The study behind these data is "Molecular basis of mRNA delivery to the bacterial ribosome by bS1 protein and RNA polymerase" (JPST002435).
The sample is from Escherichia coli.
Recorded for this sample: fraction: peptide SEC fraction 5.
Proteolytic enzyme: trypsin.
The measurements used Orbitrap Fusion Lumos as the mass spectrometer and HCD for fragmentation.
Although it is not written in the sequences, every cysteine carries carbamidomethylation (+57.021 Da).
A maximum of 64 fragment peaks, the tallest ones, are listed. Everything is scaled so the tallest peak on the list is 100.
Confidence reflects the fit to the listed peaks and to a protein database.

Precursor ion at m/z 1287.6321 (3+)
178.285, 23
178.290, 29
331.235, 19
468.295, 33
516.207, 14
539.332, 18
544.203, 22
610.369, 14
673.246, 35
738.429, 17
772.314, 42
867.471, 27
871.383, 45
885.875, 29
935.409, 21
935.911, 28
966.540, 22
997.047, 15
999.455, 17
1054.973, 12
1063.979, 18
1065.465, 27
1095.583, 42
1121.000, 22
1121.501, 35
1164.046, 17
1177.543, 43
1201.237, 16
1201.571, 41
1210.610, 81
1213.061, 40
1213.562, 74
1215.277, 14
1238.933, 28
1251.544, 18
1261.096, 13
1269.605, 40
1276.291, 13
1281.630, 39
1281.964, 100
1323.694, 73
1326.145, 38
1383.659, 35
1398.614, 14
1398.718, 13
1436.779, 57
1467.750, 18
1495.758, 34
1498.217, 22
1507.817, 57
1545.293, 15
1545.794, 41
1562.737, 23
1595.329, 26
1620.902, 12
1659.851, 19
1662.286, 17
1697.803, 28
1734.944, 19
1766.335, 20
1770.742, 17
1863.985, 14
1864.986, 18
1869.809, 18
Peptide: MSMGHEVVGHWFNEEVKENLALLDEVEQAAHALK (near certain, 99%)
Theoretical neutral mass: 3859.8662 Da
Precursor mass error: +2.1 ppm
Matched intensity: 80%
Bond coverage: 24 of 33
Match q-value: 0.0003
Protein: UPF0231 protein YacL (yacL, P0A8E6)
Observed mass: 3859.874 Da
Order not fixed by the main ion series: M1-H5, G9-H10, N13-E15, A32-K34
Peak assignments: y3 at 331.24, y4 at 468.30, a5 at 516.21, y5 at 539.33, b5 at 544.20, y6 at 610.37, b6 at 673.25, y7 at 738.43, b7 at 772.31, y8 at 867.47, b8 at 871.38, b15^2 at 885.88, b16^2 at 935.41, b16^2+i at 935.91, y9 at 966.54, b17^2 at 999.46, b18-18^2 at 1054.97, b18^2 at 1063.98, b10 at 1065.47, y10 at 1095.58, b19^2 at 1121.00, b19^2+i at 1121.50, b20^2 at 1177.54, y11 at 1210.61, b21^2 at 1213.06, b21^2+i at 1213.56, b11 at 1251.54, b22-17^2 at 1261.10, b22^2 at 1269.61, p-18^3 at 1281.63, p-17^3 at 1281.96, y12 at 1323.69, b23^2 at 1326.15, b24^2 at 1383.66, b12 at 1398.61, y24^2 at 1398.72, y13 at 1436.78, y26^2 at 1495.76, y14 at 1507.82, y27^2 at 1545.29, y27^2+i at 1545.79, y15 at 1620.90, y16 at 1734.94, b15 at 1770.74, y17 at 1863.99, y17+i at 1864.99, b16 at 1869.81